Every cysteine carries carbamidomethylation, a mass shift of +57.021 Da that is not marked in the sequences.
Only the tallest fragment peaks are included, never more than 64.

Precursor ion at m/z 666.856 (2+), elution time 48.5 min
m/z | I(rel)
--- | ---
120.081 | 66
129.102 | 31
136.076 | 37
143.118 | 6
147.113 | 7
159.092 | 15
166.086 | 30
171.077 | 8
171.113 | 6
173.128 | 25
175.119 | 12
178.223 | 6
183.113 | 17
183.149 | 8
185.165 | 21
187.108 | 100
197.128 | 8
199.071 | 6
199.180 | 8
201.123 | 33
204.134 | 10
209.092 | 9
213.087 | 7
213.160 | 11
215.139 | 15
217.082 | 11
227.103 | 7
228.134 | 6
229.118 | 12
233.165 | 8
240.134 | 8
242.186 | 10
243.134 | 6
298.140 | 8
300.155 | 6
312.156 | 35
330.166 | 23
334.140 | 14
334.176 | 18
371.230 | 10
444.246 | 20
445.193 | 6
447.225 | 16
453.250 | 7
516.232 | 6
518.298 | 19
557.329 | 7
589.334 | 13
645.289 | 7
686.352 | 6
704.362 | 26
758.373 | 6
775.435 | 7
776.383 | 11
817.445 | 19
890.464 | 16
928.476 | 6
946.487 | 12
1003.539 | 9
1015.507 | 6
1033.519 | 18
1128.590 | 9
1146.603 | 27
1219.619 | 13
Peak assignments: y2 +PA (187.108), y4 +KE (444.246), y5 +L (557.329), y7 +AF (775.435), y8 +D (890.464), y9 +L (1003.539), y11 +SE (1219.619), b2 +IS (201.123), b3 +E (330.166), b7 (776.383), b10 +LKE (1146.603), y3-H2O (298.140), b2-H2O (183.113), b3-H2O (312.156), b7-H2O (758.373), b10-H2O (1128.590), a2 (173.128), internal SE-H2O (199.071), internal EP-H2O (209.092), internal EL-CO (215.139), internal SE (217.082), internal EP (227.103), internal LD (229.118), internal LK (242.186), internal EL (243.134), internal LDA (300.155), internal DAF (334.140), internal LKE (371.230), internal SELD (445.193), internal LDAF (447.225), internal FLKE (518.298), imm. F (120.081)
Peptide: ISELDAFLKEPA (confidence 0.99)
Modifications: none | Chemical formula: C61H97N13O20 | Calculated mass: 1331.6973 Da | Matched intensity: 59% | Observed mass: 1331.697 Da | Specificity: one end was not made by the enzyme | Order not fixed by the main ion series: A6-F7, K9-E10, P11-A12

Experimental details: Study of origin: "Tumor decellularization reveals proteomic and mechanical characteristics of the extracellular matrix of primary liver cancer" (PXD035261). Sampled organism(s): Homo sapiens. Protease used: trypsin. Note that the data were acquired on Orbitrap Fusion Lumos with HCD fragmentation.